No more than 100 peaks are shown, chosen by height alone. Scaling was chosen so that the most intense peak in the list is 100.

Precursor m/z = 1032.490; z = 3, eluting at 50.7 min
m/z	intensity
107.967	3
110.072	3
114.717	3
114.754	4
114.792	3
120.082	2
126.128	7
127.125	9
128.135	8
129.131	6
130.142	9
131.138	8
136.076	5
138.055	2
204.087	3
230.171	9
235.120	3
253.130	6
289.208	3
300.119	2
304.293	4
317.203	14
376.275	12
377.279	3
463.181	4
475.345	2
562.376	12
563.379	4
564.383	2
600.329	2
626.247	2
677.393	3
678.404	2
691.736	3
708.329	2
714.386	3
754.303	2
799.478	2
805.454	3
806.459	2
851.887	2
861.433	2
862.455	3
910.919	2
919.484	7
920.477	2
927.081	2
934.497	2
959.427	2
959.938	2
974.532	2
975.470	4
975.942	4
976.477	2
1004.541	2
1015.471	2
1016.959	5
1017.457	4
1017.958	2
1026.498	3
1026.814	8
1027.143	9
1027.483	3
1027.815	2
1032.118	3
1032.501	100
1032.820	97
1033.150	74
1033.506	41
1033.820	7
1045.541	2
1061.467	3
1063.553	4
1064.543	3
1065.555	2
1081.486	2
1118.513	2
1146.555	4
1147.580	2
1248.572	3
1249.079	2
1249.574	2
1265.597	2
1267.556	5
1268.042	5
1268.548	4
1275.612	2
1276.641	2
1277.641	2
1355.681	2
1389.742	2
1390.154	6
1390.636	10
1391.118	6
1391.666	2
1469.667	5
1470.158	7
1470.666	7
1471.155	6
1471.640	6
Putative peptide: (tmt)-SPWNFLGDELYEQSDEEQDSVK(tmt), carrying a sodium ion in place of a proton (+21.982 Da) at an undetermined site
Certainty: 90%
Could also be: nothing close
Protein: CLPTM1 regulator of GABA type A receptor forward trafficking (Clptm1, A0ABK0M049)
Protein positions: 345-366
Organism: Rattus norvegicus
Identified fragments: b1 317.203; y1 376.275; y3 562.376; tag reporter 130.142; tag reporter 127.125; prec-NH3 3+ isotope 1027.143; cleaved tag 230.171; tag reporter 128.135; tag reporter 131.138; prec-NH3 3+ 1026.814; tag reporter 126.128; tag reporter 129.131; y21 2+ 1390.154; immonium Y 136.076; b8 1146.555; y7 1063.553; y3 isotope 563.379; y19 2+ 1248.572; prec-NH3 3+ 2nd isotope 1027.483; y5 805.454; y4 677.393; prec-H2O 3+ 1026.498; y1 isotope 377.279; a1 289.208; y16 2+ 1061.467; b4 714.386; y2 475.345; prec-NH3 3+ 3rd isotope 1027.815; b3 600.329; b9 1275.612; y19 2+ isotope 1249.079; b6 974.532; y5 isotope 806.459; immonium F 120.082; y6 934.497; y3 2nd isotope 564.383; b5 861.433; y19 2+ 2nd isotope 1249.574; y9 1265.597; y7-H2O 1045.541; y21 3+ 927.081; y13 2+ 910.919

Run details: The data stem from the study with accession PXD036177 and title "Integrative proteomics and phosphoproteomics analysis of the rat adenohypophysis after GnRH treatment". organism=Rattus norvegicus. Conditions of this sample: material: adenohypophysis; multiplexed conditions: negative control and GnRH (gonadorelin) treated. The protein sample was treated with trypsin for digestion. Instrument: Q Exactive HF (fragmentation by HCD).